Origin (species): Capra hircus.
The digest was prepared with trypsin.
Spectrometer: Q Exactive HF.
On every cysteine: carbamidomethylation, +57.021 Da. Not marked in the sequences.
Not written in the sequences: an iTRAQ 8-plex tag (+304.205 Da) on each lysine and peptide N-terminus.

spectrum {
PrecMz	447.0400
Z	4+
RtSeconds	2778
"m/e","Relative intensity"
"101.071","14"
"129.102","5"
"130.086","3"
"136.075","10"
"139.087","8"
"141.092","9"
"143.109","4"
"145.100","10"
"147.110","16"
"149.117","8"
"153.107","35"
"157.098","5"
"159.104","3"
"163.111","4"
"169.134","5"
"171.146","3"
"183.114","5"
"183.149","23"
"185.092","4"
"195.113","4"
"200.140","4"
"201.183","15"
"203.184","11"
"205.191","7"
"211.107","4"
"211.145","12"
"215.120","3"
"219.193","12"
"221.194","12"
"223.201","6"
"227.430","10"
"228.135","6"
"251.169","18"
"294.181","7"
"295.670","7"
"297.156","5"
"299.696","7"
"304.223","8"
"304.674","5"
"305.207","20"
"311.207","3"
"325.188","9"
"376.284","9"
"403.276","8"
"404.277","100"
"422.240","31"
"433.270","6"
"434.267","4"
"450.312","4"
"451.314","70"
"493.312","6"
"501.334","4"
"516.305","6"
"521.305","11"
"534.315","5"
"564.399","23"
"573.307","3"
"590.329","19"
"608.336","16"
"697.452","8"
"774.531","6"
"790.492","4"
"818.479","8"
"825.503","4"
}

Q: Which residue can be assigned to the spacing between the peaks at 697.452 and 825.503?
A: It works out to 128.051, which fits glutamine (Q) (residue mass 128.059).

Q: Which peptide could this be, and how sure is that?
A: VPPVQVSPLIK (confident, 99%)

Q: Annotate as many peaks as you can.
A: 101.07 is immonium Q; 305.21 is tag ion; 376.28 is a1+; 404.28 is b1+; 451.31 is y1+; 501.33 is b2+; 521.31 is PPVQV internal; 564.40 is y2+; 608.34 is PPVQVS internal; 697.45 is b4+; 774.53 is y4+; 825.50 is b5+

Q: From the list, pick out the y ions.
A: y1, y2 and y4.